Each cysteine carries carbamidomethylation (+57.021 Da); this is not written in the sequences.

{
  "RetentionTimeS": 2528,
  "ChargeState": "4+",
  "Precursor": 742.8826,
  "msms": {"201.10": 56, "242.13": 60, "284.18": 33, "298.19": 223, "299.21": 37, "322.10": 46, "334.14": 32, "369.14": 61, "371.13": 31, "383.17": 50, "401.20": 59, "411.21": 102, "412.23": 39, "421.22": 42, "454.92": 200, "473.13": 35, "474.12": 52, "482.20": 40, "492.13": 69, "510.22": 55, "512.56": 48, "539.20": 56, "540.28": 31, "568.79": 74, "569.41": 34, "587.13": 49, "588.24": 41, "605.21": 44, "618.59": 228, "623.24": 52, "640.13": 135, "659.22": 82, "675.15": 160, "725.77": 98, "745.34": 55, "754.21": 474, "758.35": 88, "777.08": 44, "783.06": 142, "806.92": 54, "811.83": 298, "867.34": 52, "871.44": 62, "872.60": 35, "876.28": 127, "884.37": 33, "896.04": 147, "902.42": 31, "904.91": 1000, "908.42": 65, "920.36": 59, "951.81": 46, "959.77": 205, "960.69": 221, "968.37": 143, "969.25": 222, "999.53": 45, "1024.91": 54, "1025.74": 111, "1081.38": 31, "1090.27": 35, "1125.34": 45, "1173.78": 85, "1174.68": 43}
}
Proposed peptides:
1. ISTSYAPAEIQGEDGTIVIDTIHRPER 99%
Modifications: none | Chemical formula: C128H206N36O45 | Calculated monoisotopic mass: 2967.4938 Da | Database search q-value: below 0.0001
Marked peaks: b2 = 201.10 | b3-H2O = 284.18 | b4-H2O = 371.13 | y3-H2O = 383.17 | y3 = 401.20 | y7^2 = 454.92 | b6-H2O = 605.21 | y10^2 = 618.59 | b6 = 623.24 | y11^2 = 675.15 | y12^2 = 725.77 | y13^2 = 754.21 | y21^3 = 783.06 | y14^2 = 811.83 | y15^2 = 876.28 | b9-H2O = 902.42 | y16^2 = 904.91 | y7 = 908.42 | b9 = 920.36 | y17-H2O^2 = 959.77 | y17^2 = 968.37 | y20^2 = 1125.34 | y21^2 = 1173.78

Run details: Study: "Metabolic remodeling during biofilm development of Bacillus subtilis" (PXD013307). Taxonomy: Bacillus subtilis subsp. subtilis NCIB 3610 = ATCC 6051 = DSM 10. The sample: strain: NCIB 3610; material: pellicle biofilm cells; time: 28 h. Proteins were cut into peptides with trypsin. Fragmentation technique: HCD. Fragments were measured at unit resolution, so match them within 0.5 m/z.